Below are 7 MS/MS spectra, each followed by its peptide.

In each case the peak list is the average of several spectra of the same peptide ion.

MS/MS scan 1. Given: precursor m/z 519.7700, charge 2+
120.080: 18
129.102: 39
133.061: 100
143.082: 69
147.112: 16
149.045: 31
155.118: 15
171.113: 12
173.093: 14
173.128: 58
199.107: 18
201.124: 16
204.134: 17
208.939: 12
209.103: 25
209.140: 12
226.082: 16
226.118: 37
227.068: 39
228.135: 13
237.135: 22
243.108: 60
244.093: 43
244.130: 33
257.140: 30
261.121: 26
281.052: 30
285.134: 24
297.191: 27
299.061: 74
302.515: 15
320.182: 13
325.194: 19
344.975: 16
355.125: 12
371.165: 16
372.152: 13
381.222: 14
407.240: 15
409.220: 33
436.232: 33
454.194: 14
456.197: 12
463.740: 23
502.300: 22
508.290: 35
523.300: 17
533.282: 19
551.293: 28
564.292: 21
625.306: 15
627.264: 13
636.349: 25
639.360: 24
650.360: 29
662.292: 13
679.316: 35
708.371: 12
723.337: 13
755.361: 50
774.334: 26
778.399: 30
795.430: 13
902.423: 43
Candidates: {"AATVAHVQQN": "99%"}
Assigned peaks:
120.080: 18 (?)
129.102: 39 (?)
133.061: 100 (y1)
143.082: 69 (b2)
147.112: 16 (?)
149.045: 31 (?)
155.118: 15 (?)
171.113: 12 (?)
173.093: 14 (?)
173.128: 58 (?)
199.107: 18 (?)
201.124: 16 (?)
204.134: 17 (?)
208.939: 12 (?)
209.103: 25 (?)
209.140: 12 (?)
226.082: 16 (?)
226.118: 37 (b3-H2O)
227.068: 39 (?)
228.135: 13 (?)
237.135: 22 (?)
243.108: 60 (y2-H2O)
244.093: 43 (y2-NH3)
244.130: 33 (b3)
257.140: 30 (?)
261.121: 26 (y2)
281.052: 30 (?)
285.134: 24 (?)
297.191: 27 (?)
299.061: 74 (?)
302.515: 15 (?)
320.182: 13 (?)
325.194: 19 (b4-H2O)
344.975: 16 (?)
355.125: 12 (?)
371.165: 16 (y3-H2O)
372.152: 13 (y3-NH3)
381.222: 14 (?)
407.240: 15 (VAHV internal)
409.220: 33 (TVAH internal)
436.232: 33 (AHVQ internal)
454.194: 14 (?)
456.197: 12 (?)
463.740: 23 (?)
502.300: 22 (?)
508.290: 35 (?)
523.300: 17 (a6)
533.282: 19 (b6-H2O)
551.293: 28 (b6)
564.292: 21 (?)
625.306: 15 (y5)
627.264: 13 (?)
636.349: 25 (?)
639.360: 24 (?)
650.360: 29 (b7)
662.292: 13 (?)
679.316: 35 (y6-NH3)
708.371: 12 (?)
723.337: 13 (?)
755.361: 50 (?)
774.334: 26 (?)
778.399: 30 (?)
795.430: 13 (?)
902.423: 43 (?)

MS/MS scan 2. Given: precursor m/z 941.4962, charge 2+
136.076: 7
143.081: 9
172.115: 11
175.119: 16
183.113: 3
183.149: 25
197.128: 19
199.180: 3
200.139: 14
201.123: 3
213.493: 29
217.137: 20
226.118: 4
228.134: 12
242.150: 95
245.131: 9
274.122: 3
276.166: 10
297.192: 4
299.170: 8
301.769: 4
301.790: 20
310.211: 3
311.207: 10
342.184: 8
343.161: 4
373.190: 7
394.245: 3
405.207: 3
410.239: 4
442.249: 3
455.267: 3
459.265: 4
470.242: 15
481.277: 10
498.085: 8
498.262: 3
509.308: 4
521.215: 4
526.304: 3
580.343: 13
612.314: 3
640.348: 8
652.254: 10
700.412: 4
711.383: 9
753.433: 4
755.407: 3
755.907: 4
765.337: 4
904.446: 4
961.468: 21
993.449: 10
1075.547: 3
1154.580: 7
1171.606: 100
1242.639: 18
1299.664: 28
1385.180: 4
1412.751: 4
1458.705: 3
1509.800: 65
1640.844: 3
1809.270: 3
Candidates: {"AAVMPLGAPIGSNQGLETR": "99%"}
Assigned peaks:
136.076: 7 (?)
143.081: 9 (b2)
172.115: 11 (?)
175.119: 16 (y1)
183.113: 3 (?)
183.149: 25 (?)
197.128: 19 (?)
199.180: 3 (?)
200.139: 14 (?)
201.123: 3 (?)
213.493: 29 (?)
217.137: 20 (?)
226.118: 4 (GAP internal)
228.134: 12 (?)
242.150: 95 (b3)
245.131: 9 (?)
274.122: 3 (?)
276.166: 10 (y2)
297.192: 4 (?)
299.170: 8 (QGL internal)
301.769: 4 (?)
301.790: 20 (?)
310.211: 3 (?)
311.207: 10 (?)
342.184: 8 (MPL internal)
343.161: 4 (?)
373.190: 7 (b4)
394.245: 3 (?)
405.207: 3 (y3)
410.239: 4 (?)
442.249: 3 (a5)
455.267: 3 (?)
459.265: 4 (?)
470.242: 15 (b5)
481.277: 10 (?)
498.085: 8 (?)
498.262: 3 (?)
509.308: 4 (?)
521.215: 4 (?)
526.304: 3 (?)
580.343: 13 (?)
612.314: 3 (?)
640.348: 8 (b7)
652.254: 10 (?)
700.412: 4 (?)
711.383: 9 (b8)
753.433: 4 (?)
755.407: 3 (y15²⁺)
755.907: 4 (y15²⁺ isotope)
765.337: 4 (?)
904.446: 4 (y8)
961.468: 21 (y9)
993.449: 10 (?)
1075.547: 3 (?)
1154.580: 7 (y11-NH3)
1171.606: 100 (y11)
1242.639: 18 (y12)
1299.664: 28 (y13)
1385.180: 4 (?)
1412.751: 4 (y14)
1458.705: 3 (?)
1509.800: 65 (y15)
1640.844: 3 (y16)
1809.270: 3 (?)

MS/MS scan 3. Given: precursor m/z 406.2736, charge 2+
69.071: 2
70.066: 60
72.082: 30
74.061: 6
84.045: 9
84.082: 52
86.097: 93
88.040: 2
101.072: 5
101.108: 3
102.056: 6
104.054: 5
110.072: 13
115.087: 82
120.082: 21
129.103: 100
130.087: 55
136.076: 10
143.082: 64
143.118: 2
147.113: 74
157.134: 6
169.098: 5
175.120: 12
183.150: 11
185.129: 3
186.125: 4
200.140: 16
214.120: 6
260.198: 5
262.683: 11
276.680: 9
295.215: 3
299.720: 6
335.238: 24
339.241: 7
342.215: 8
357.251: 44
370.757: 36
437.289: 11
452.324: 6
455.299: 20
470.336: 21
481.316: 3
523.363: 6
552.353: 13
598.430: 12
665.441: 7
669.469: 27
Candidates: {"AAAKLPIK": "99%"}
Assigned peaks:
69.071: 2 (?)
70.066: 60 (imm(P))
72.082: 30 (?)
74.061: 6 (?)
84.045: 9 (?)
84.082: 52 (imm(K-NH3))
86.097: 93 (imm(L/I))
88.040: 2 (?)
101.072: 5 (?)
101.108: 3 (imm(K))
102.056: 6 (?)
104.054: 5 (?)
110.072: 13 (?)
115.087: 82 (a2)
120.082: 21 (?)
129.103: 100 (y1-H2O)
130.087: 55 (y1-NH3)
136.076: 10 (?)
143.082: 64 (b2)
143.118: 2 (?)
147.113: 74 (y1)
157.134: 6 (?)
169.098: 5 (?)
175.120: 12 (?)
183.150: 11 (?)
185.129: 3 (?)
186.125: 4 (a3)
200.140: 16 (AK internal)
214.120: 6 (b3)
260.198: 5 (y2)
262.683: 11 (?)
276.680: 9 (b6²⁺)
295.215: 3 (?)
299.720: 6 (y5²⁺)
335.238: 24 (y6²⁺)
339.241: 7 (y3-H2O)
342.215: 8 (b4)
357.251: 44 (y3)
370.757: 36 (y7²⁺)
437.289: 11 (b5-H2O)
452.324: 6 (y4-H2O)
455.299: 20 (b5)
470.336: 21 (y4)
481.316: 3 (?)
523.363: 6 (?)
552.353: 13 (b6)
598.430: 12 (y5)
665.441: 7 (b7)
669.469: 27 (y6)

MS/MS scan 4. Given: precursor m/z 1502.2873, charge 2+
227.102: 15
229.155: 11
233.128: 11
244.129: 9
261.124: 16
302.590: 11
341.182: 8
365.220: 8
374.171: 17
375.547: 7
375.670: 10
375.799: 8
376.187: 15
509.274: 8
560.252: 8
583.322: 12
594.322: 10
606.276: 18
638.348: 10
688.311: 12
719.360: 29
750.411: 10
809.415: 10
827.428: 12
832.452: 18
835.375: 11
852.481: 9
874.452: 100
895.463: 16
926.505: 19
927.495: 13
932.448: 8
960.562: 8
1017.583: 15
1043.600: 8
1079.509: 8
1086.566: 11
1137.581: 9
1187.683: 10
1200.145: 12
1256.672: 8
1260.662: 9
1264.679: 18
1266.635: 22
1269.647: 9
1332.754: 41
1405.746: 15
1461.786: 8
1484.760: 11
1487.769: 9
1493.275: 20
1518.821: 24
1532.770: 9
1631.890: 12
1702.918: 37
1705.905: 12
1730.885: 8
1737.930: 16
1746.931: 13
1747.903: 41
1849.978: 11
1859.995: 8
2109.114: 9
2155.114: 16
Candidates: {"AIYEEIIPVLDLPRDELESFASAVTGR": "90%"}
Assigned peaks:
227.102: 15 (?)
229.155: 11 (?)
233.128: 11 (?)
244.129: 9 (?)
261.124: 16 (?)
302.590: 11 (?)
341.182: 8 (?)
365.220: 8 (?)
374.171: 17 (?)
375.547: 7 (?)
375.670: 10 (?)
375.799: 8 (?)
376.187: 15 (?)
509.274: 8 (?)
560.252: 8 (?)
583.322: 12 (?)
594.322: 10 (?)
606.276: 18 (b5)
638.348: 10 (?)
688.311: 12 (?)
719.360: 29 (b6)
750.411: 10 (?)
809.415: 10 (?)
827.428: 12 (?)
832.452: 18 (b7)
835.375: 11 (?)
852.481: 9 (?)
874.452: 100 (y16²⁺)
895.463: 16 (y9)
926.505: 19 (?)
927.495: 13 (?)
932.448: 8 (?)
960.562: 8 (?)
1017.583: 15 (?)
1043.600: 8 (?)
1079.509: 8 (?)
1086.566: 11 (y20²⁺)
1137.581: 9 (y11)
1187.683: 10 (?)
1200.145: 12 (?)
1256.672: 8 (b11)
1260.662: 9 (?)
1264.679: 18 (?)
1266.635: 22 (y12)
1269.647: 9 (?)
1332.754: 41 (?)
1405.746: 15 (?)
1461.786: 8 (?)
1484.760: 11 (?)
1487.769: 9 (?)
1493.275: 20 (prec-H2O²⁺)
1518.821: 24 (?)
1532.770: 9 (?)
1631.890: 12 (?)
1702.918: 37 (?)
1705.905: 12 (?)
1730.885: 8 (y16-NH3)
1737.930: 16 (b15)
1746.931: 13 (?)
1747.903: 41 (y16)
1849.978: 11 (b16-NH3)
1859.995: 8 (?)
2109.114: 9 (b18)
2155.114: 16 (y20-NH3)

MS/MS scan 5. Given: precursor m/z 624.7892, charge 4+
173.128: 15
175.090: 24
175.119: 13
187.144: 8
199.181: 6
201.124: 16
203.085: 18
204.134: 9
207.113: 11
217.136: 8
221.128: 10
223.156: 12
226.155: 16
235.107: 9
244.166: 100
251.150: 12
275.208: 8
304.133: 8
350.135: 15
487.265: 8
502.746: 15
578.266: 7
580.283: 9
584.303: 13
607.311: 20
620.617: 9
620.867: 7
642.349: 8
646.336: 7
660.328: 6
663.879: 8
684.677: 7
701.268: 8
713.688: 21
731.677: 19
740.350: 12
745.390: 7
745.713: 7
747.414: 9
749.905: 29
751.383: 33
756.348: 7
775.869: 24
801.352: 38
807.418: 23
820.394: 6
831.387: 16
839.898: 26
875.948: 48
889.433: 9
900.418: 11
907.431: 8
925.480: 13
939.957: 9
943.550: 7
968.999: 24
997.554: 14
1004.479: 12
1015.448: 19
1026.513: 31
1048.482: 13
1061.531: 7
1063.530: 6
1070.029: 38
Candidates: {"AMTPGC[+57.0215]TVQAC[+57.0215]GLRDN[+0.9840]MDELKK": "90%"}
Assigned peaks:
173.128: 15 (?)
175.090: 24 (a2)
175.119: 13 (?)
187.144: 8 (?)
199.181: 6 (?)
201.124: 16 (?)
203.085: 18 (b2)
204.134: 9 (?)
207.113: 11 (?)
217.136: 8 (?)
221.128: 10 (?)
223.156: 12 (?)
226.155: 16 (?)
235.107: 9 (?)
244.166: 100 (?)
251.150: 12 (?)
275.208: 8 (y2)
304.133: 8 (b3)
350.135: 15 (?)
487.265: 8 (?)
502.746: 15 (?)
578.266: 7 (?)
580.283: 9 (?)
584.303: 13 (?)
607.311: 20 (?)
620.617: 9 (?)
620.867: 7 (?)
642.349: 8 (?)
646.336: 7 (?)
660.328: 6 (?)
663.879: 8 (?)
684.677: 7 (?)
701.268: 8 (b7-H2O)
713.688: 21 (?)
731.677: 19 (y19³⁺)
740.350: 12 (y12²⁺)
745.390: 7 (y6-H2O)
745.713: 7 (?)
747.414: 9 (?)
749.905: 29 (?)
751.383: 33 (?)
756.348: 7 (?)
775.869: 24 (y13²⁺)
801.352: 38 (b15-NH3²⁺)
807.418: 23 (?)
820.394: 6 (?)
831.387: 16 (y14-NH3²⁺)
839.898: 26 (y14²⁺)
875.948: 48 (?)
889.433: 9 (y15²⁺)
900.418: 11 (?)
907.431: 8 (?)
925.480: 13 (?)
939.957: 9 (y16²⁺)
943.550: 7 (?)
968.999: 24 (?)
997.554: 14 (?)
1004.479: 12 (?)
1015.448: 19 (?)
1026.513: 31 (?)
1048.482: 13 (y18²⁺)
1061.531: 7 (?)
1063.530: 6 (?)
1070.029: 38 (?)

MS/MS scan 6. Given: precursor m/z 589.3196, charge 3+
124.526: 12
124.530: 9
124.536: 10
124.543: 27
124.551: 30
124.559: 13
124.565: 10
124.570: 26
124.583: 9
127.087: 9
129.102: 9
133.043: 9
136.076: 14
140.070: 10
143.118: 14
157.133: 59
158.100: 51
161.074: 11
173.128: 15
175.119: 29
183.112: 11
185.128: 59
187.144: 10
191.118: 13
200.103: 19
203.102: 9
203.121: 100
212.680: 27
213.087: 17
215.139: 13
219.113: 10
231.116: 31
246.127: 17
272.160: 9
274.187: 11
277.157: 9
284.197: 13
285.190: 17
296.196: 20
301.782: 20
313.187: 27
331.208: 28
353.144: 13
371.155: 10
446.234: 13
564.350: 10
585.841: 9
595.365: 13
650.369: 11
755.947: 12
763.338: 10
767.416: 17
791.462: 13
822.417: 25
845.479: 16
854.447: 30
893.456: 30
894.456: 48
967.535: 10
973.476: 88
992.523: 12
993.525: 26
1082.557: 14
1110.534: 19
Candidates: {"AIISDALN[+0.9840]HASIIDGVR": "90%"}
Assigned peaks:
124.526: 12 (?)
124.530: 9 (?)
124.536: 10 (?)
124.543: 27 (?)
124.551: 30 (?)
124.559: 13 (?)
124.565: 10 (?)
124.570: 26 (?)
124.583: 9 (?)
127.087: 9 (?)
129.102: 9 (?)
133.043: 9 (?)
136.076: 14 (?)
140.070: 10 (?)
143.118: 14 (?)
157.133: 59 (a2)
158.100: 51 (?)
161.074: 11 (?)
173.128: 15 (?)
175.119: 29 (y1)
183.112: 11 (?)
185.128: 59 (b2)
187.144: 10 (?)
191.118: 13 (?)
200.103: 19 (?)
203.102: 9 (?)
203.121: 100 (?)
212.680: 27 (?)
213.087: 17 (?)
215.139: 13 (?)
219.113: 10 (?)
231.116: 31 (?)
246.127: 17 (?)
272.160: 9 (?)
274.187: 11 (y2)
277.157: 9 (?)
284.197: 13 (?)
285.190: 17 (?)
296.196: 20 (?)
301.782: 20 (?)
313.187: 27 (?)
331.208: 28 (y3)
353.144: 13 (?)
371.155: 10 (?)
446.234: 13 (y4)
564.350: 10 (?)
585.841: 9 (?)
595.365: 13 (?)
650.369: 11 (?)
755.947: 12 (?)
763.338: 10 (?)
767.416: 17 (?)
791.462: 13 (?)
822.417: 25 (?)
845.479: 16 (?)
854.447: 30 (?)
893.456: 30 (?)
894.456: 48 (?)
967.535: 10 (y9)
973.476: 88 (?)
992.523: 12 (?)
993.525: 26 (?)
1082.557: 14 (y10)
1110.534: 19 (?)

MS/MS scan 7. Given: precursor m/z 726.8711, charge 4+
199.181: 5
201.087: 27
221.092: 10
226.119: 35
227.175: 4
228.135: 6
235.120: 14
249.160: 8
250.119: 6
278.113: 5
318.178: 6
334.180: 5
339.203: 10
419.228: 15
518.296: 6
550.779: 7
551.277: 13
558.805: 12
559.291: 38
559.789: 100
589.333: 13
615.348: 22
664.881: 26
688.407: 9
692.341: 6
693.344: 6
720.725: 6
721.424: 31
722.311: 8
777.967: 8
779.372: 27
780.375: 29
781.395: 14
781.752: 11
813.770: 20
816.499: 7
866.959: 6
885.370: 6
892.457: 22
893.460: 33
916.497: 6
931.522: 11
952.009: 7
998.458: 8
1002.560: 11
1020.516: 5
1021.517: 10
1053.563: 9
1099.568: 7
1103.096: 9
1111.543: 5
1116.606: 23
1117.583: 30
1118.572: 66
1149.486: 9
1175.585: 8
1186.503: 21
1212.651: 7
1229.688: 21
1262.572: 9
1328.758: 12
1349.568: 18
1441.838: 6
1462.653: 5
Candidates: {"AEYTPHVDTGDYIIVLN[+0.9840]ADKVAVTGNK": "99%"}
Assigned peaks:
199.181: 5 (?)
201.087: 27 (b2)
221.092: 10 (?)
226.119: 35 (?)
227.175: 4 (?)
228.135: 6 (?)
235.120: 14 (?)
249.160: 8 (?)
250.119: 6 (?)
278.113: 5 (?)
318.178: 6 (y3)
334.180: 5 (?)
339.203: 10 (?)
419.228: 15 (y4)
518.296: 6 (y5)
550.779: 7 (y11-NH3²⁺)
551.277: 13 (?)
558.805: 12 (?)
559.291: 38 (?)
559.789: 100 (?)
589.333: 13 (y6)
615.348: 22 (?)
664.881: 26 (?)
688.407: 9 (y7)
692.341: 6 (?)
693.344: 6 (?)
720.725: 6 (?)
721.424: 31 (?)
722.311: 8 (?)
777.967: 8 (?)
779.372: 27 (b14-H2O²⁺)
780.375: 29 (b7-H2O)
781.395: 14 (?)
781.752: 11 (y22³⁺)
813.770: 20 (?)
816.499: 7 (y8)
866.959: 6 (?)
885.370: 6 (?)
892.457: 22 (?)
893.460: 33 (?)
916.497: 6 (?)
931.522: 11 (y9)
952.009: 7 (?)
998.458: 8 (?)
1002.560: 11 (y10)
1020.516: 5 (?)
1021.517: 10 (?)
1053.563: 9 (?)
1099.568: 7 (y11-H2O)
1103.096: 9 (?)
1111.543: 5 (?)
1116.606: 23 (?)
1117.583: 30 (y11)
1118.572: 66 (?)
1149.486: 9 (?)
1175.585: 8 (?)
1186.503: 21 (b11)
1212.651: 7 (y12-H2O)
1229.688: 21 (?)
1262.572: 9 (?)
1328.758: 12 (?)
1349.568: 18 (b12)
1441.838: 6 (?)
1462.653: 5 (b13)

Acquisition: The sample under study is from Escherichia coli. Method used for fragmentation: HCD.